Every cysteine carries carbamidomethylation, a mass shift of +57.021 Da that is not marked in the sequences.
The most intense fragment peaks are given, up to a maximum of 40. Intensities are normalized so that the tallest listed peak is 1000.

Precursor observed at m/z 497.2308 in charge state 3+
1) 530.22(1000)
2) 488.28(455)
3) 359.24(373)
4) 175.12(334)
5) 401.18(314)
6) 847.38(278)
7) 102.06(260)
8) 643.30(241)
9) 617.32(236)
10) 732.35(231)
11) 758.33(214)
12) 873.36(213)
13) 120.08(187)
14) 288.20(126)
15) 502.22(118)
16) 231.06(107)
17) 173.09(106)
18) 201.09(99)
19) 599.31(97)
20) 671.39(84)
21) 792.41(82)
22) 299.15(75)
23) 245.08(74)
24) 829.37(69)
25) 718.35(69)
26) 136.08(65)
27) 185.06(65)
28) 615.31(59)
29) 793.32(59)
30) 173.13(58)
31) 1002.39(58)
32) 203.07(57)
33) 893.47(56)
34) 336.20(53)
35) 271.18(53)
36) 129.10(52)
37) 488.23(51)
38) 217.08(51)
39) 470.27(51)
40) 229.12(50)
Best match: REDEIDDEEALR
Assignment confidence: confident
Other candidates: none found
Molecular formula: C59H96N18O27
Explained intensity: 85%
Backbone bonds with an ion: 9 of 11
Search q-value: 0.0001
Measured neutral mass: 1488.671 Da
Stretches of unproven order: R1-D3
Peak identities:
b4: 530.22
y4: 488.28
y3: 359.24
y1: 175.12
b3: 401.18
y7: 847.38
immonium E: 102.06
b5: 643.30
y5: 617.32
y6: 732.35
b6: 758.33
b7: 873.36
y2: 288.20
a4: 502.22
int DD: 231.06
int EA-CO: 173.09
int EA: 201.09
y5-H2O: 599.31
int ED: 245.08
y7-H2O: 829.37
a5: 615.31
b8: 1002.39
int DD-CO: 203.07
y2-NH3: 271.18
int ED-CO: 217.08
y4-H2O: 470.27
int ID: 229.12

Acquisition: The sample analysed here came from Marchantia polymorpha. Sample details: run type: fraction series; material: thallus with rhizoids; pooled conditions: Tak-1, Tak-2, Mpfer-1, Mpmri-1; extract: strong cation exchange fractionation; fraction: SCX fraction 6. The proteins had been digested by trypsin. Setup: Q Exactive Plus, HCD.